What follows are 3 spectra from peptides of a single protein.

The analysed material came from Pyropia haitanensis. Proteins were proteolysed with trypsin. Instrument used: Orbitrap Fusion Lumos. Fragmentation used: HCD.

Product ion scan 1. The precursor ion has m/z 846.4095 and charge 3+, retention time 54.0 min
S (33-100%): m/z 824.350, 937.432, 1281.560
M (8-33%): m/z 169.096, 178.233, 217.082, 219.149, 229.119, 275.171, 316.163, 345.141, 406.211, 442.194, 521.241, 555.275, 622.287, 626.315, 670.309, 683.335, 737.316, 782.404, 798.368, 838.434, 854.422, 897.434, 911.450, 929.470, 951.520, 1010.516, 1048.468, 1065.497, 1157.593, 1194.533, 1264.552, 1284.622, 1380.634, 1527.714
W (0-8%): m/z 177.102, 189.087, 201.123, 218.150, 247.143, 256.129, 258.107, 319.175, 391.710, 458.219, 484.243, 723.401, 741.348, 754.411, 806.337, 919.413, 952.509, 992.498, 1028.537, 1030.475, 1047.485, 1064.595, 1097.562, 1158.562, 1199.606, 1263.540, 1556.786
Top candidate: IDPASGEIAGVFVSEQLSDTDMGAK, confident, 99%
Assigned peaks: [(169.096, "PA internal"), (189.087, "SE-CO internal"), (201.123, "a2"), (217.082, "SE internal"), (218.150, "y2"), (219.149, "VF-CO internal"), (229.119, "b2"), (247.143, "VF internal"), (256.129, "PAS internal"), (258.107, "EQ internal"), (275.171, "y3"), (345.141, "SEQ internal"), (406.211, "y4"), (442.194, "PASGE internal"), (484.243, "b5"), (521.241, "y5"), (555.275, "PASGEI internal"), (622.287, "y6"), (670.309, "b7"), (737.316, "y7"), (806.337, "y8-H2O"), (824.350, "y8"), (854.422, "b9"), (911.450, "b10"), (919.413, "y9-H2O"), (937.432, "y9"), (992.498, "b11-H2O"), (1010.516, "b11"), (1047.485, "y10-H2O"), (1048.468, "y10-NH3"), (1065.497, "y10"), (1157.593, "b12"), (1194.533, "y11"), (1263.540, "y12-H2O"), (1264.552, "y12-NH3"), (1281.560, "y12"), (1380.634, "y13"), (1527.714, "y14")]

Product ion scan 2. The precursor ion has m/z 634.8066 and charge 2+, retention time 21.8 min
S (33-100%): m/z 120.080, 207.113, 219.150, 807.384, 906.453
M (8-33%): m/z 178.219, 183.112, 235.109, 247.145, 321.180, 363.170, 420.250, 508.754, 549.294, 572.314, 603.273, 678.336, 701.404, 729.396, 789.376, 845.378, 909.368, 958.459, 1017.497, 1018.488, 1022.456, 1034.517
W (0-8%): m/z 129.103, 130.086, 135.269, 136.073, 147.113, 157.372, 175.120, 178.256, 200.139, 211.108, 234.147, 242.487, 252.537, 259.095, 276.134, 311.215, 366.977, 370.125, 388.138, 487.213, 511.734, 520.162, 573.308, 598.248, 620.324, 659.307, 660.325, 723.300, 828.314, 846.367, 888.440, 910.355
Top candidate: SFQVEEEVSSK, confident, 99%
Assigned peaks: [(120.080, "F immonium"), (129.103, "y1-H2O"), (130.086, "y1-NH3"), (147.113, "y1"), (207.113, "a2"), (234.147, "y2"), (235.109, "b2"), (259.095, "EE internal"), (321.180, "y3"), (363.170, "b3"), (388.138, "EEE internal"), (420.250, "y4"), (508.754, "y9-H2O++"), (549.294, "y5"), (660.325, "y6-H2O"), (678.336, "y6"), (789.376, "y7-H2O"), (807.384, "y7"), (888.440, "y8-H2O"), (906.453, "y8"), (1034.517, "y9")]

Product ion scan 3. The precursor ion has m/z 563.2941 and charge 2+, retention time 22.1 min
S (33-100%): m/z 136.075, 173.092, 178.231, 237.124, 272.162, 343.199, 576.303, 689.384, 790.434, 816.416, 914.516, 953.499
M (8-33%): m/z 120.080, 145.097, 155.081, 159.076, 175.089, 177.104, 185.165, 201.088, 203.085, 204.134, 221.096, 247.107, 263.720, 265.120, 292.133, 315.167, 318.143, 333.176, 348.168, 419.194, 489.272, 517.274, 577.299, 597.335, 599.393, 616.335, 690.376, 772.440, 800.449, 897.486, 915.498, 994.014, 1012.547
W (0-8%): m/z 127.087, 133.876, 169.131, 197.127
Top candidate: ATYTLSGVEGK, confident, 99%
Assigned peaks: [(136.075, "Y immonium"), (145.097, "a2"), (155.081, "b2-H2O"), (173.092, "b2"), (204.134, "y2"), (237.124, "TY-CO internal"), (247.107, "TY-H2O internal"), (265.120, "TY internal"), (315.167, "y3-H2O"), (318.143, "b3-H2O"), (333.176, "y3"), (419.194, "b4-H2O"), (489.272, "y5"), (576.303, "y6"), (689.384, "y7"), (790.434, "y8"), (953.499, "y9")]

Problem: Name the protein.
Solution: Uncharacterized protein (I4F81_007518, A0ACC3C4B0, Pyropia yezoensis).

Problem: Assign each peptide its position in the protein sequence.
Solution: SFQVEEEVSSK (371-381), ATYTLSGVEGK (399-409), IDPASGEIAGVFVSEQLSDTDMGAK (532-556).

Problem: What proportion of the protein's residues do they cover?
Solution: 47 of 574 residues (8%).